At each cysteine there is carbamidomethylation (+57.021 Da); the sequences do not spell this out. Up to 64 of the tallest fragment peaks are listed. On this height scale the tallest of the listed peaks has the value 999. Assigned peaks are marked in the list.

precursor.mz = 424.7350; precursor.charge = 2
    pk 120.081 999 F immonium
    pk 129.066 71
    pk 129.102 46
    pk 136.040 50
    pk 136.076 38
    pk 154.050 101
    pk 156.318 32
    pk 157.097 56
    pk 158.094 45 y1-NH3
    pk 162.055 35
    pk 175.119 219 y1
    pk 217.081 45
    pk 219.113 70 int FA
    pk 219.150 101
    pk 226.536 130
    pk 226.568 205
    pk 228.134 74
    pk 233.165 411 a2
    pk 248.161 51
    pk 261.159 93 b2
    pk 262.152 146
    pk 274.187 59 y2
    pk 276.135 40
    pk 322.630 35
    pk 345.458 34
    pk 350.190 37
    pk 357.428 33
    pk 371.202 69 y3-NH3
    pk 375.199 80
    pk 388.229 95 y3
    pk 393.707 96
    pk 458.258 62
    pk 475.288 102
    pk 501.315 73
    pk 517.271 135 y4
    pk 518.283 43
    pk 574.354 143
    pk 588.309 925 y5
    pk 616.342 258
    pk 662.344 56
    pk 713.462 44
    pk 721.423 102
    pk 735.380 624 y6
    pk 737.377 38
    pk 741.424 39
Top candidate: IFAENVR
Match confidence: very high, 99%
Formula: C38H61N11O11
Share of listed intensity explained: 60%
Backbone bonds with an ion: 6 of 6
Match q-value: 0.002
Neutral mass: 847.455 Da

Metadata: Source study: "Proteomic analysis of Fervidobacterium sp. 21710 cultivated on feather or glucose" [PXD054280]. Conditions of this sample: organism: Fervidobacterium sp; strain: DSM 21710; genome: CP126500. The protein sample was treated with trypsin for digestion. Instrument for these spectra: Orbitrap Exploris 480.